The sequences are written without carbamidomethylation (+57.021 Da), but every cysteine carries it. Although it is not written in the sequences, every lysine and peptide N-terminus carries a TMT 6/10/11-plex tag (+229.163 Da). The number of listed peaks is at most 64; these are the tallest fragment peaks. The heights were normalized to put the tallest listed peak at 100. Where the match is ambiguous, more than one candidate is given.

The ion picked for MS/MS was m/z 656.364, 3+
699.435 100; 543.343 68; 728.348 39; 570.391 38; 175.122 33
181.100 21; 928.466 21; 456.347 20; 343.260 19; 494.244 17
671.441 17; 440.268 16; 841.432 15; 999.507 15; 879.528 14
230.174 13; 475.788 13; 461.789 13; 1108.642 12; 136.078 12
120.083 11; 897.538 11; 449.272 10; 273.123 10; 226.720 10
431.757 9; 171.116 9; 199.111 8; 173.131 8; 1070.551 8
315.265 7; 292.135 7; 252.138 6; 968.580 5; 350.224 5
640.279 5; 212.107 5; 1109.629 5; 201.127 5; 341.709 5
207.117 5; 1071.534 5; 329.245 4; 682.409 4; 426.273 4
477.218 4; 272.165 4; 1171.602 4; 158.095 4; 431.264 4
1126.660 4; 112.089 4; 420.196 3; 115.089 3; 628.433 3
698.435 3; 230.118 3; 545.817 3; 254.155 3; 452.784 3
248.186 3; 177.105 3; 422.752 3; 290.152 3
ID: IINEPTAASLAYGFDR (confidence 99%)
PTMs: only the fixed ones
Monoisotopic mass: 1966.0363 Da
Explained intensity: 73%
Bond coverage: 13 of 15
Order taken from the database: A11-Y12, G13-F14
Labelled peaks:
immonium R-NH3 112.089
immonium F 120.083
immonium Y 136.078
y1-NH3 158.095
PT-CO internal 171.116
SL-CO internal 173.131
y1 175.122
PT-H2O internal 181.100
PT internal 199.111
SL internal 201.127
AAS-H2O internal 212.107
AAS internal 230.118
whole tag 230.174
ASL-H2O internal 254.155
ASL internal 272.165
y2-NH3 273.123
y2 290.152
AYG internal 292.135
a1 315.265
b1 343.260
y3-NH3 420.196
b2 456.347
y4-NH3 477.218
y4 494.244
b3 570.391
y5-NH3 640.279
a4 671.441
b4-NH3 682.409
b4 699.435
y6 728.348
y7 841.432
b6-H2O 879.528
b6 897.538
y8 928.466
b7 968.580
y9 999.507
y10 1070.551
b9-H2O 1108.642
b9-NH3 1109.629
b9 1126.660
y11 1171.602

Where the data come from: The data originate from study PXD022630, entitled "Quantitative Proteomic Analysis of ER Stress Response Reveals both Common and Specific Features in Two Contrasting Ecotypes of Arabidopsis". Species of origin: Arabidopsis thaliana. Sample conditions: material: whole seedlings. Proteolytic enzyme: trypsin. Setup: Q Exactive, HCD.